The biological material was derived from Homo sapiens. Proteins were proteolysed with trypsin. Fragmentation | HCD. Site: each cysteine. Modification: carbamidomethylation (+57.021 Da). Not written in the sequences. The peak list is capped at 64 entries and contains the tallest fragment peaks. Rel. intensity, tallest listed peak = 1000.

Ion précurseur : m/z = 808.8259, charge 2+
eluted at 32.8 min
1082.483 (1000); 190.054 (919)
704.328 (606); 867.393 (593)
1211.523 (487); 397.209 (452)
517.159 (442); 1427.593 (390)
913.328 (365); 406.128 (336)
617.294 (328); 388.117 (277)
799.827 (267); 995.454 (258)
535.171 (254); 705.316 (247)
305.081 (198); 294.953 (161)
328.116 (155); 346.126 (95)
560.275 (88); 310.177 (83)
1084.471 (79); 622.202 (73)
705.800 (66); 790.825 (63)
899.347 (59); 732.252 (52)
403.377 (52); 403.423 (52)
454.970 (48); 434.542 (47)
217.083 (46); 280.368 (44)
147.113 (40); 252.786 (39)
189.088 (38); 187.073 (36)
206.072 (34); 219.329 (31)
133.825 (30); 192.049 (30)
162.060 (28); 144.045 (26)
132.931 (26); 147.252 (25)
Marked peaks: y9 at 1082.483 | b1 at 190.054 | y6 at 704.328 | y7 at 867.393 | y10 at 1211.523 | y3 at 397.209 | b4-H2O at 517.159 | y12 at 1427.593 | b7 at 913.328 | b3 at 406.128 | y5 at 617.294 | b3-H2O at 388.117 | parent-H2O^2 at 799.827 | y8 at 995.454 | b4 at 535.171 | b2 at 305.081 | int DTE-H2O at 328.116 | int DTE at 346.126 | y4 at 560.275 | y2 at 310.177 | b5 at 622.202 | b6-H2O at 732.252 | int DT at 217.083 | y1 at 147.113 | int DT-CO at 189.088 | a1 at 162.060
Sequence: [Acetyl]-M[Oxidation]DTESQYSGYSYK
Conf.: near certain
Next best: none
Modifications: acetylation on the N-terminus and oxidation on M1 | Formula: C69H97N15O28S | Intensity explained: 87% | Cleavages seen: 12 of 12 | Organism: Homo sapiens | Observed mass: 1615.637 Da